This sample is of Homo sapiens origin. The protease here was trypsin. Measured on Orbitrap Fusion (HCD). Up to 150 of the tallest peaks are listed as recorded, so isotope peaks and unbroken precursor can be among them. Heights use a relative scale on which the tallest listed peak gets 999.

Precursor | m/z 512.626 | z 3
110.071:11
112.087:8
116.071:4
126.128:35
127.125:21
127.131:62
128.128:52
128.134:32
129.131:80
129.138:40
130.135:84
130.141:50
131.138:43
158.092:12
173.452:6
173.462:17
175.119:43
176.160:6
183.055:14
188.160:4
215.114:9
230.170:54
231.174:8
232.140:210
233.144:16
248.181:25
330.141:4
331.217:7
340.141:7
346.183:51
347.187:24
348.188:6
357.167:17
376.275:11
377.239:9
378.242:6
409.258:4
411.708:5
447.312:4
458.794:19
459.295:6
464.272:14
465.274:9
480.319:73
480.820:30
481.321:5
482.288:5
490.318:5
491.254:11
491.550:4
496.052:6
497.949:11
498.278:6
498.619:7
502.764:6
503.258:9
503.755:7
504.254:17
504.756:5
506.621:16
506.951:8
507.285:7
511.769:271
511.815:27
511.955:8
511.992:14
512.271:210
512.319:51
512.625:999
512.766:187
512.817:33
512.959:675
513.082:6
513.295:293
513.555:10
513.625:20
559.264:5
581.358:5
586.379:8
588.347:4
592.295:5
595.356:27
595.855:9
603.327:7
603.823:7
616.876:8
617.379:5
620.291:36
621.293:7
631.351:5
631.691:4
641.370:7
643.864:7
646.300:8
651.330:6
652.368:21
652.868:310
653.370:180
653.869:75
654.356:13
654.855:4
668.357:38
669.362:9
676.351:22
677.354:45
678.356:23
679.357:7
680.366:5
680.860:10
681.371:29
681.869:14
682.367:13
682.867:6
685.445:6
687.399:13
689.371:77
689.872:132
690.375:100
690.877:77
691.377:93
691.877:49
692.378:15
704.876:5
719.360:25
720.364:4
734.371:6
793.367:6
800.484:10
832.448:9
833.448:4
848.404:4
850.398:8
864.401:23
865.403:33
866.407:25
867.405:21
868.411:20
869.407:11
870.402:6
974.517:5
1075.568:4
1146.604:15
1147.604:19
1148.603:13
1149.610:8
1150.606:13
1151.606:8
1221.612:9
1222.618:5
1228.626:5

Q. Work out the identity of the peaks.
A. y1 at 175.119, y2 at 232.140, y5++ at 409.258, y6++ at 458.794, y8++ at 603.327, b1 at 331.217, b2 at 491.254, b3 at 620.291, b4 at 719.360, b5 at 832.448, b6++ at 595.356, b7++ at 652.868, b8++ at 681.371, y1-NH3 at 158.092, y2-NH3 at 215.114, y3-NH3 at 330.141, y4-NH3 at 687.399, y5-NH3 at 800.484, b7-H2O++ at 643.864, a3 at 592.295, prec-H2O+++ at 506.621, prec+++ at 512.625, int(IK(tmt)D) at 586.379, int(VIK(tmt)D) at 685.445, immonium R-NH3 at 112.087, tag ion at 230.170, tag reporter at 126.128, tag reporter at 127.125, tag reporter at 127.131, tag reporter at 128.128, tag reporter at 128.134, tag reporter at 129.131, tag reporter at 129.138, tag reporter at 130.135, tag reporter at 130.141, tag reporter at 131.138, tag ion 13C at 231.174, y2 13C at 233.144, y6++ 13C at 459.295, prec-H2O+++ 13C at 506.951, prec-H2O+++ 13C2 at 507.285, prec+++ 13C at 512.959, prec+++ 13C2 at 513.295, prec+++ 13C3 at 513.625, b6++ 13C at 595.855, b3 13C at 621.293, b7++ 13C at 653.370, b7++ 13C2 at 653.869, b8++ 13C at 681.869, b8++ 13C2 at 682.367, b8++ 13C3 at 682.867, b4 13C at 720.364, b5 13C at 833.448

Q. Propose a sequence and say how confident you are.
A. (tmt)-TC(cam)EVIK(tmt)DGR (very high)

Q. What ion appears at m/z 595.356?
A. At m/z 595.356 the ion is b6++, which denotes the first 6 residues (TCEVIK), charge 2+.

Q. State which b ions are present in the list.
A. b1, b2, b3, b4, b5, b6, b7 and b8.